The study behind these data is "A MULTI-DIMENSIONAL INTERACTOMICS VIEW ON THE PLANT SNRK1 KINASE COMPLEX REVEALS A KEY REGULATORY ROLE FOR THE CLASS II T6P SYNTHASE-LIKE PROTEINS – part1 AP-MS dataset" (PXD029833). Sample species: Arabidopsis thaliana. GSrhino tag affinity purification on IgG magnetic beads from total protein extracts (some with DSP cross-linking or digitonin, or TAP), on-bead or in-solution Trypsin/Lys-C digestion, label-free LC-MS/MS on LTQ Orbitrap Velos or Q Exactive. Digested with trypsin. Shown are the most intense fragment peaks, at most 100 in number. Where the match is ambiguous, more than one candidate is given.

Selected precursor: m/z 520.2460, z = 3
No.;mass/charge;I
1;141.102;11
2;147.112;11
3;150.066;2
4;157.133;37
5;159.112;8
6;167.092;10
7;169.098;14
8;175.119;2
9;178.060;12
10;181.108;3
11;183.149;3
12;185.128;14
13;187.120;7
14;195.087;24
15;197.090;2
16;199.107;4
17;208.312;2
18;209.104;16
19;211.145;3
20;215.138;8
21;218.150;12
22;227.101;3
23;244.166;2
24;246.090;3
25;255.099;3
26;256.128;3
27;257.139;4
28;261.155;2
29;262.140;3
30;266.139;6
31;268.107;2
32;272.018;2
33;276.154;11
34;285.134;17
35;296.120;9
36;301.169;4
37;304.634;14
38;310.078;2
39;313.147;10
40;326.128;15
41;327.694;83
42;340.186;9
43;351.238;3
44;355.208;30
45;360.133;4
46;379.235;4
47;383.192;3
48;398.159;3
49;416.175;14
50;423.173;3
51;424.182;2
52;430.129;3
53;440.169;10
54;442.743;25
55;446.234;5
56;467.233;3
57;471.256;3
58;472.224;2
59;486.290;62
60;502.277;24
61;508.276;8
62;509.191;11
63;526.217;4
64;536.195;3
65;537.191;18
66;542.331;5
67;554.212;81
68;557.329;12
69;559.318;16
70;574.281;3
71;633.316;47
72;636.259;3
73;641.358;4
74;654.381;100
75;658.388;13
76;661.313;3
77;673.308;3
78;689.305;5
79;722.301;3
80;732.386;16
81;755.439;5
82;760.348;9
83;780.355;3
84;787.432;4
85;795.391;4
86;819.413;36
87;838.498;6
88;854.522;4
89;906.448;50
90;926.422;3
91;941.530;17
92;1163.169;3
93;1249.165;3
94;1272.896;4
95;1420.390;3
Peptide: GHMNNVSSVMFHAK, probability 99%
Modified residues: none
Theoretical neutral mass: 1557.7181 Da
Error: -1.2 ppm
Explained intensity: 37%
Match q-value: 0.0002
Fragment matches: 147.112 = y1; 167.092 = a2; 195.087 = b2; 218.150 = y2; 326.128 = b3; 355.208 = y3; 360.133 = internal MNN; 416.175 = internal MFH; 440.169 = b4; 502.277 = y4; 526.217 = a5; 537.191 = b5-NH3; 554.212 = b5; 633.316 = y5; 636.259 = b6-NH3; 722.301 = b7-H2O; 732.386 = y6; 819.413 = y7; 906.448 = y8